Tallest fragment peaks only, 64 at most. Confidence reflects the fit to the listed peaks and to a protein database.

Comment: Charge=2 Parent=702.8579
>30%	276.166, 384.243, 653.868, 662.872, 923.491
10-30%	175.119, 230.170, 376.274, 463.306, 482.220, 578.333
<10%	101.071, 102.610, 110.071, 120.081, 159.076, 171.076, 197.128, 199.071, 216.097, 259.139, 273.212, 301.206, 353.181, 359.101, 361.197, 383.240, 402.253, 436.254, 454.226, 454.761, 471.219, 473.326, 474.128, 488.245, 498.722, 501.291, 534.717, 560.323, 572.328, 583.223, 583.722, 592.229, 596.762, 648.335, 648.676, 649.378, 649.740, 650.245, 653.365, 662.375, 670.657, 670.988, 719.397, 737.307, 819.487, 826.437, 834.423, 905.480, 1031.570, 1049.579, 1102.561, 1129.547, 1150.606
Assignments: 101.071 = imm Q, 175.119 = y1, 230.170 = intact tag, 259.139 = y2-NH3, 273.212 = a1, 276.166 = y2, 301.206 = b1, 384.243 = b2-H3PO4, 436.254 = PPQI internal, 454.226 = a2, 471.219 = y4-NH3, 482.220 = b2, 488.245 = y4, 648.335 = PPQIPD internal, 653.868 = precursor-H3PO4++, 819.487 = b6-H3PO4, 826.437 = y7, 905.480 = y8-H2O, 923.491 = y8, 1031.570 = b8-H3PO4, 1129.547 = b8
ID: (tmt)-AT(ph)PPQIPDTR, probability 99%
Elemental formula: C55[13C]4H99N15[15N]O21P
Intensity explained: 61%
Cleavages seen: 6 of 9
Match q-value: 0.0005
Protein: Chromatin modification-related protein MEAF6 (meaf6, Q6AZD3)
Precursor neutral mass: 1403.701 Da

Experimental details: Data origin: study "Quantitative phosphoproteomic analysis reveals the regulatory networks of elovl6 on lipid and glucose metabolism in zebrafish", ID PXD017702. The sample material stems from Danio rerio. Recorded for this sample: material: liver; extract: IMAC phosphopeptide enrichment; tmt mix: wild type and elovl6 knockout livers. The protein sample was treated with trypsin for digestion. Instrument: Q Exactive Plus (fragmentation by HCD).